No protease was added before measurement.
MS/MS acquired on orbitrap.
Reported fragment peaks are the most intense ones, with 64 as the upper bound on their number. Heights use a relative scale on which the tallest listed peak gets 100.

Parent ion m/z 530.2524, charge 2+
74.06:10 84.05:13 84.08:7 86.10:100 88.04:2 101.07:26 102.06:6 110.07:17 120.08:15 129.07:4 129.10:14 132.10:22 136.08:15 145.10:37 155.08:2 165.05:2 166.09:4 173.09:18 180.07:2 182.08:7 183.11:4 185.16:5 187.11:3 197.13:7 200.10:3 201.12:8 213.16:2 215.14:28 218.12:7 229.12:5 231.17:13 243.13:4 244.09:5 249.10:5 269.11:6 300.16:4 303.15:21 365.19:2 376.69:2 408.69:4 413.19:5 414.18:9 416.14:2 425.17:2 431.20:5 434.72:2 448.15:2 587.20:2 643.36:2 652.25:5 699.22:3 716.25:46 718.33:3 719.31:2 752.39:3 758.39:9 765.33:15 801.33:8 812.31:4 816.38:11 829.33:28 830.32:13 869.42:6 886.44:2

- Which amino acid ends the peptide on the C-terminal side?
  Residue: leucine or isoleucine (L/I).

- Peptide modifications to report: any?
  Yes, report oxidation on M3.

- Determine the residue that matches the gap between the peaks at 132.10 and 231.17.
  The interval measures 99.07 and matches valine (V), residue mass 99.07.

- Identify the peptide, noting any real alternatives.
  1. MHM(+15.99)NGELVL (prob. 95%)

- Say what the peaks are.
  132.10 y1+, 231.17 y2+, 269.11 b2+, 416.14 b3+, 587.20 b5+, 716.25 b6+, 829.33 b7+, 213.16 y2-H2O+, 652.25 b6-CH4SO+, 699.22 b6-NH3+, 765.33 b7-CH4SO+, 812.31 b7-NH3+, 300.16 internal GEL, 448.15 internal M(+15.99)NGE, 84.05 immonium E-H2O, 86.10 immonium L/I, 102.06 immonium E, 110.07 immonium H

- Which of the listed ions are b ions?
  b2, b3, b5, b6 and b7.